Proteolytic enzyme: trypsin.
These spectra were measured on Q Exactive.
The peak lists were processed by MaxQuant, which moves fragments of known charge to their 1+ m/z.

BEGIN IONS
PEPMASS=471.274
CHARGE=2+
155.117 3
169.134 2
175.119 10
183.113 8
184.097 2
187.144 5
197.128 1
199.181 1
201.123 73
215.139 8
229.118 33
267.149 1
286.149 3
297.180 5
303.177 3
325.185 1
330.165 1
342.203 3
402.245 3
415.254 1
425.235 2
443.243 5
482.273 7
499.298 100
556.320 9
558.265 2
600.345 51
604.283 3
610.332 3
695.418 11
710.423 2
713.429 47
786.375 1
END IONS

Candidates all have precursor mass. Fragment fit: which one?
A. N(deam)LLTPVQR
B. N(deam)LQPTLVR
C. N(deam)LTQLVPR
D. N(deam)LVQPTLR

A, sequence N(deam)LLTPVQR.

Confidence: 0.95
Fragment assignments: {"169.13": "internal-PV-CO", "175.12": "y1", "187.14": "internal-LT-CO", "197.13": "internal-PV", "201.12": "a2", "215.14": "internal-LT", "229.12": "b2", "286.15": "y2-NH3", "303.18": "y2", "325.19": "internal-PVQ", "342.20": "b3", "402.25": "y3", "425.24": "b4-H2O", "482.27": "y4-NH3", "499.30": "y4", "600.35": "y5", "695.42": "y6-H2O", "713.43": "y6"}